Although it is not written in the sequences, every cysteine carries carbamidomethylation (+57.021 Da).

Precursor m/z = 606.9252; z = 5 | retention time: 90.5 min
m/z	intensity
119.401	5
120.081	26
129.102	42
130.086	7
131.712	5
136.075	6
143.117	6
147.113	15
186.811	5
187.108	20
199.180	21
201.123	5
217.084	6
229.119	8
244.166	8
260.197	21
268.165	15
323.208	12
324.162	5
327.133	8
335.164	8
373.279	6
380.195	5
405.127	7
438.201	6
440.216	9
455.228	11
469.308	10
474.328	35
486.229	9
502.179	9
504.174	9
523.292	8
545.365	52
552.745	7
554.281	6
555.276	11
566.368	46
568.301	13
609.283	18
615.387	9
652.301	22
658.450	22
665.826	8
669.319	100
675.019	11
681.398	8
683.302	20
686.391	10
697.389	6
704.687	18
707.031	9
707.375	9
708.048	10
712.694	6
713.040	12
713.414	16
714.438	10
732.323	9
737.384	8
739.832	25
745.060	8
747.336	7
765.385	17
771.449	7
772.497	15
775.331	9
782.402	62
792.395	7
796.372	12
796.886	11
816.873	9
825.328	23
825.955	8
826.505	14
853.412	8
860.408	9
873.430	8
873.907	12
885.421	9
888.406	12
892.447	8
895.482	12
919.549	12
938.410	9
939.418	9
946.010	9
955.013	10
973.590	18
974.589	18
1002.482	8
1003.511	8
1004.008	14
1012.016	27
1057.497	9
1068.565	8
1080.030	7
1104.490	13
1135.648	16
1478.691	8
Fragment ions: 147.113 [y1 +K] | 260.197 [y2 +I] | 373.279 [y3 +I] | 474.328 [y4 +T] | 545.365 [y5 +A] | 658.450 [y6 +I] | 772.497 [y7 +N] | 919.549 [y8 +F] | 1135.648 [y10 +TD] | 825.955 [y15(2+)] | 1012.016 [y18(2+) +DEQ] | 675.019 [y18(3+)] | 1068.565 [y19(2+) +L] | 712.694 [y19(3+)] | 555.276 [b5] | 669.319 [b6 +N] | 335.164 [b6(2+)] | 782.402 [b7 +I] | 895.482 [b8 +L] | 704.687 [b19(3+)] | 129.102 [y1-18] | 130.086 [y1-17] | 1003.511 [y18-17(2+)] | 652.301 [b6-17] | 765.385 [b7-17] | 187.108 [a2] | 201.123 [LD-28 internal] | 217.084 [TD internal] | 229.119 [LD internal] | 440.216 [PDNI internal] | 455.228 [KPDN internal] | 120.081 [Imm-F] | 1004.008 [y18-17(2+) isotope]
Matches:
  DVKPDNILLDEQGHAHLTDFNIATIIK: high, 99%
Modifications: none
Molecular formula: C135H216N36O43
Backbone bonds with an ion: 15 of 26
Precursor neutral mass: 3029.590 Da
Residues whose order the peaks leave open: D1-D5, D10-Q12, G13-L17, T18-D19

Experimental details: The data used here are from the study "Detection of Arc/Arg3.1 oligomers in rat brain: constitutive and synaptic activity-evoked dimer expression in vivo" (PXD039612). Sample origin: Rattus norvegicus. The enzyme used for digestion was trypsin. Mass spectrometer Orbitrap Exploris 480, fragmentation HCD.